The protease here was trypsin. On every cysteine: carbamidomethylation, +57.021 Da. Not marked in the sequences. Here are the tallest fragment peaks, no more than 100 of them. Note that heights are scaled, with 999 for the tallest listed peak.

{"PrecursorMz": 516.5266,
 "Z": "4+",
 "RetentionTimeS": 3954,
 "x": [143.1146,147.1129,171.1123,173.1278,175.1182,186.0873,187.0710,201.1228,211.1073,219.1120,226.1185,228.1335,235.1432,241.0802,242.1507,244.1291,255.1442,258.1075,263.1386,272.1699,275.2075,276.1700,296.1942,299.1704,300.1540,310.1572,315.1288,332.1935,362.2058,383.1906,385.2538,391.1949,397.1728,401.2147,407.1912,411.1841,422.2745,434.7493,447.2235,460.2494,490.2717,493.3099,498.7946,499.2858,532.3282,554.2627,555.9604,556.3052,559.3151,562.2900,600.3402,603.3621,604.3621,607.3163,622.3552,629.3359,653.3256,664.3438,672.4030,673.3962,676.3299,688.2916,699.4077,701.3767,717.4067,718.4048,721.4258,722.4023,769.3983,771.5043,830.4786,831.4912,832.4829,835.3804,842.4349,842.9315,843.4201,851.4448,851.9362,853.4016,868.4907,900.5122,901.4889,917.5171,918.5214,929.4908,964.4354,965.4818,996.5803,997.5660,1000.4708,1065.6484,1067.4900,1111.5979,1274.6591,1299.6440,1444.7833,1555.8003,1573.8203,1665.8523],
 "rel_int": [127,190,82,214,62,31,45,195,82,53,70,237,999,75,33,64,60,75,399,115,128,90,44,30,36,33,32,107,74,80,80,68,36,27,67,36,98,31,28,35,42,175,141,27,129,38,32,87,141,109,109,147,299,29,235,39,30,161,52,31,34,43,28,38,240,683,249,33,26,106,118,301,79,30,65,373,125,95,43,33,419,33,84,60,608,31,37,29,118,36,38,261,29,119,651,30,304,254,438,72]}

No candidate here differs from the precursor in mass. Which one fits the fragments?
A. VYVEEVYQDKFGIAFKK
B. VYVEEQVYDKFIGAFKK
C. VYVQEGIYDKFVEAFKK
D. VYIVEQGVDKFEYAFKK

Candidate C, VYVQEGIYDKFVEAFKK. Ion types: b and y; matched: 8 for A, 8 for B, 21 for C and 6 for D.

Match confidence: near certain
Peak labels:
147.1129: y(1)
275.2075: y(2)
422.2745: y(3)
493.3099: y(4)
622.3552: y(5)
721.4258: y(6)
868.4907: y(7)
434.7493: y(7)²⁺
996.5803: y(8)
498.7946: y(8)²⁺
1111.5979: y(9)
556.3052: y(9)²⁺
1274.6591: y(10)
1444.7833: y(12)
1573.8203: y(13)
851.4448: y(14)²⁺
263.1386: b(2)
362.2058: b(3)
490.2717: b(4)
676.3299: b(6)
1067.4900: b(9)
629.3359: y(10)-NH3²⁺
1555.8003: y(13)-H2O
842.4349: y(14)-H2O²⁺
842.9315: y(14)-NH3²⁺
235.1432: a(2)
171.1123: internal GI
187.0710: internal EG
228.1335: internal VQ
244.1291: internal DK
258.1075: internal QE
276.1700: internal KF
300.1540: internal EGI
315.1288: internal QEG
391.1949: internal YVQ
407.1912: internal YDK
447.2235: internal FVEA
554.2627: internal YDKF
Probable second peptide in the scan: FALLQSDVLVQGQK (3+, m/z 515.96): b(2) 219.1120, b(3) 332.1935, y(4) 460.2494, y(5) 559.3151, y(6) 672.4030